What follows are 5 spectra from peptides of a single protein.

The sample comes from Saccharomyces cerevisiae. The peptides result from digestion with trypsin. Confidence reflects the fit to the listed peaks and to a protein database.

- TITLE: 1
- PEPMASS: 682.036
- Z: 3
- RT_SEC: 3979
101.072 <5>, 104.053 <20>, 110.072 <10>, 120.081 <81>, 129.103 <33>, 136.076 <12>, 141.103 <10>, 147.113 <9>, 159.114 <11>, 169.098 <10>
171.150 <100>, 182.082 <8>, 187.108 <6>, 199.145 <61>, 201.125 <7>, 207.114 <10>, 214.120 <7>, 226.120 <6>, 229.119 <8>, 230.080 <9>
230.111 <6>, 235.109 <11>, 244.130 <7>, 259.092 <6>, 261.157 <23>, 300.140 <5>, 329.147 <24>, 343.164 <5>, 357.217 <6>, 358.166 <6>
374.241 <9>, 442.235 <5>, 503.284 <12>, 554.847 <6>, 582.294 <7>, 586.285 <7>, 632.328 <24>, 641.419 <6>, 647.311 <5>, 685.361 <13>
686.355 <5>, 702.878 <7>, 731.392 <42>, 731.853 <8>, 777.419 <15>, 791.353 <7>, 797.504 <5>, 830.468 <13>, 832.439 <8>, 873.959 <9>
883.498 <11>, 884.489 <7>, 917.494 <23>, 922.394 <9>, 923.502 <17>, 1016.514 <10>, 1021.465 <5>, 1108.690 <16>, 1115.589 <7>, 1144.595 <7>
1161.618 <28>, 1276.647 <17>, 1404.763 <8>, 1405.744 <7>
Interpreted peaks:
  147.113 y1
  261.157 y2
  374.241 y3
  503.284 y4
  632.328 y5
  731.392 y6
  830.468 y7
  917.494 y8
  1161.618 y10
  1276.647 y11
  702.878 y12^2+
  873.959 y15^2+
  199.145 b2
  883.498 b8
  129.103 y1-H2O
  244.130 y2-NH3
  357.217 y3-NH3
  1144.595 y10-NH3
  171.150 a2
  159.114 int(SV-CO)
  169.098 int(SV-H2O)
  187.108 int(SV)
  201.125 int(DI-CO)
  207.114 int(FS-CO)
  214.120 int(VN)
  229.119 int(DI)
  230.080 int(ND)
  235.109 int(FS)
  259.092 int(EE)
  329.147 int(VND)
  343.164 int(NDI)
  442.235 int(VNDI)
  120.081 imm(F)
Proposed peptides:
* VVVNDIKDPFSVVEEINK (near certain)

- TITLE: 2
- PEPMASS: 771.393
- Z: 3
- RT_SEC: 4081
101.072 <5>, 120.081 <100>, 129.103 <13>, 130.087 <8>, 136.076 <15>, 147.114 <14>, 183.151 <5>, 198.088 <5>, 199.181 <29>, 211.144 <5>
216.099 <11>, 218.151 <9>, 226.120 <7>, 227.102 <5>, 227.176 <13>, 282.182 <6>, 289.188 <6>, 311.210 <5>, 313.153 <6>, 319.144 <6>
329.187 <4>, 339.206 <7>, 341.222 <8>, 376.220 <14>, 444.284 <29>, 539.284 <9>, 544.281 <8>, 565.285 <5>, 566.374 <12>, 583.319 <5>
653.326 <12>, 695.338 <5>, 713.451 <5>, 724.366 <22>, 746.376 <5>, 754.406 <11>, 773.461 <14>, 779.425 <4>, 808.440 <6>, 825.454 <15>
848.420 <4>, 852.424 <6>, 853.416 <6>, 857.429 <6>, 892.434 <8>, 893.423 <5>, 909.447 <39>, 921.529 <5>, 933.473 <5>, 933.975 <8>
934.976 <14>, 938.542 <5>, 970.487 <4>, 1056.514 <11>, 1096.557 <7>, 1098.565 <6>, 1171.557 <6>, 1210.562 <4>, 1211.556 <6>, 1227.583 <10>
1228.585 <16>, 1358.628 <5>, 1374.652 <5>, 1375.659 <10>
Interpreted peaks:
  147.114 y1
  218.151 y2
  289.188 y3
  376.220 y4
  539.284 y5
  653.326 y6
  724.366 y7
  852.424 y8
  909.447 y9
  1056.514 y10
  1227.583 y12
  1374.652 y13
  227.176 b2
  341.222 b3
  825.454 b9
  938.542 b10
  129.103 y1-H2O
  130.087 y1-NH3
  1210.562 y12-NH3
  848.420 y17-NH3^2+
  199.181 a2
  198.088 int(NT-H2O)
  216.099 int(NT)
  226.120 int(PAG)
  313.153 int(SPAG)
  319.144 int(FGN)
  339.206 int(PAGL)
  101.072 imm(Q)
  120.081 imm(F)
  136.076 imm(Y)
  1211.556 y12-NH3 13C
Proposed peptides:
* IINTASPAGLFGNFGQANYSAAK (near certain)

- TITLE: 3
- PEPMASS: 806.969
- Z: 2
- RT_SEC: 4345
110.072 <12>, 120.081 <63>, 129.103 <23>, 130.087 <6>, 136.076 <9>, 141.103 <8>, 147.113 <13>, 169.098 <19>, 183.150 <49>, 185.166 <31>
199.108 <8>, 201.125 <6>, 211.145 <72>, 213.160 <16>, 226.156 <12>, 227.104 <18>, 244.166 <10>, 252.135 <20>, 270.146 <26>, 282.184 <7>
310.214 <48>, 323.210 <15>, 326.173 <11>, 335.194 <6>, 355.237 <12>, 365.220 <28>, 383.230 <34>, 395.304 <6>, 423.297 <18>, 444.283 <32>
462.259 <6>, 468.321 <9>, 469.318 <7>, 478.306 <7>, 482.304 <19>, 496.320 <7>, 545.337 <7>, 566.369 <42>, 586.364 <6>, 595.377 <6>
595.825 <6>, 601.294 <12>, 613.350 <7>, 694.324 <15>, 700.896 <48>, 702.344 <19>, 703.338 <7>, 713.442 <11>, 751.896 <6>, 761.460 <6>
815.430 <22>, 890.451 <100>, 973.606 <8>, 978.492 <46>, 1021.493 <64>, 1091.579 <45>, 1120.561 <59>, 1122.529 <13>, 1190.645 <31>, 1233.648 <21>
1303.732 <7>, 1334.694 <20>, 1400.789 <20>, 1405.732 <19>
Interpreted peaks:
  147.113 y1
  335.194 y3
  601.294 y5
  702.344 y6
  815.430 y7
  978.492 y8
  1091.579 y9
  1190.645 y10
  595.825 y10^2+
  1303.732 y11
  1400.789 y12
  700.896 y12^2+
  213.160 b2
  310.214 b3
  423.297 b4
  129.103 y1-H2O
  130.087 y1-NH3
  185.166 a2
  395.304 a4
  586.364 int(PLVLY)
  110.072 imm(H)
  136.076 imm(Y)
Proposed peptides:
* IVPLVLYLTHESTK (near certain)

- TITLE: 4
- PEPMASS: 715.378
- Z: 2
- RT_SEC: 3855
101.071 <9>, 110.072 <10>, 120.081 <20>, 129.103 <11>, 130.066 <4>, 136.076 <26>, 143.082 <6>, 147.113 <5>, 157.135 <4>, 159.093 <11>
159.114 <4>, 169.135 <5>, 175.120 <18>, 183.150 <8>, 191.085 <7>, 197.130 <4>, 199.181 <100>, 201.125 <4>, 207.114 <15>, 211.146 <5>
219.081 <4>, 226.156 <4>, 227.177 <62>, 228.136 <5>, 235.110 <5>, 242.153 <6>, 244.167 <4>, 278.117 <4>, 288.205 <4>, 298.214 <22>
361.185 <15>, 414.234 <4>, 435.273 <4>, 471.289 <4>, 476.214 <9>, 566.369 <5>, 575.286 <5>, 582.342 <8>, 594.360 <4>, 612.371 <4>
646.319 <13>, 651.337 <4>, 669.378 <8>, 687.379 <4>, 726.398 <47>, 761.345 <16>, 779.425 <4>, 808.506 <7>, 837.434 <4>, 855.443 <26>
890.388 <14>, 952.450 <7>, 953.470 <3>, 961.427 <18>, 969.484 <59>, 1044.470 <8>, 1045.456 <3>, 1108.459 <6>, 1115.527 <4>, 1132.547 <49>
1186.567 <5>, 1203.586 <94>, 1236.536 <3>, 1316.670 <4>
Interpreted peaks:
  175.120 y1
  288.205 y2
  435.273 y3
  582.342 y4
  669.378 y5
  726.398 y6
  855.443 y7
  969.484 y8
  1132.547 y9
  1203.586 y10
  1316.670 y11
  227.177 b2
  298.214 b3
  837.434 y7-H2O
  952.450 y8-NH3
  1115.527 y9-NH3
  1186.567 y10-NH3
  199.181 a2
  207.114 int(AY-CO)
  235.110 int(AY)
  278.117 int(YN)
  120.081 imm(F)
  136.076 imm(Y)
Proposed peptides:
* LIAYNEGSFFIR (near certain)

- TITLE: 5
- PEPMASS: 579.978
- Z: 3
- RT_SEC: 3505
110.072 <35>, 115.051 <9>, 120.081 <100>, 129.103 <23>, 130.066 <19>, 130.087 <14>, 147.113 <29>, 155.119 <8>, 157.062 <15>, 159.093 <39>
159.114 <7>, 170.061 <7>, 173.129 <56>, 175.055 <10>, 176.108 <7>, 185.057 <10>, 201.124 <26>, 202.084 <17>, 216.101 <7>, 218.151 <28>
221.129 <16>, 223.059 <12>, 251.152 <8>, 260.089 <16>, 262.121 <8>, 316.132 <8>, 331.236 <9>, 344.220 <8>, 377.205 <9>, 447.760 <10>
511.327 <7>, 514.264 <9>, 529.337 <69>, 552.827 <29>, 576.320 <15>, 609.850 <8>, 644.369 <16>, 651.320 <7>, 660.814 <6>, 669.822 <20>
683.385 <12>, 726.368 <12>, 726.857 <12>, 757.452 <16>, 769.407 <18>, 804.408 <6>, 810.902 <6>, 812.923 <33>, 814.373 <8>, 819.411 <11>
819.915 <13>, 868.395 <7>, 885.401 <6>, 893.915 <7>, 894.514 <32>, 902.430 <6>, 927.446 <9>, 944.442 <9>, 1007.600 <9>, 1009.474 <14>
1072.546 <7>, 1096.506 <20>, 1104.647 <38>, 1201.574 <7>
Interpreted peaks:
  147.113 y1
  218.151 y2
  331.236 y3
  529.337 y5
  644.369 y6
  757.452 y7
  894.514 y8
  447.760 y8^2+
  1007.600 y9
  1104.647 y10
  552.827 y10^2+
  609.850 y11^2+
  683.385 y12^2+
  769.407 y14^2+
  812.923 y15^2+
  201.124 b2
  129.103 y1-H2O
  130.087 y1-NH3
  511.327 y5-H2O
  804.408 y15-NH3^2+
  173.129 a2
  251.152 int(LH)
  260.089 int(SGD)
  262.121 int(FN)
  576.320 int(PLHID)
  110.072 imm(H)
  120.081 imm(F)
Proposed peptides:
* LSGDFNPLHIDPTLAK (near certain)

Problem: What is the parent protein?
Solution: Peroxisomal hydratase-dehydrogenase-epimerase (FOX2, Q02207).

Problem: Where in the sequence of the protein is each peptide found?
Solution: IINTASPAGLFGNFGQANYSAAK (147-169), IVPLVLYLTHESTK (219-232), VVVNDIKDPFSVVEEINK (349-366), LIAYNEGSFFIR (740-751), LSGDFNPLHIDPTLAK (800-815).

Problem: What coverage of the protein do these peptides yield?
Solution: Coverage by residue: 83 of 900 (9%).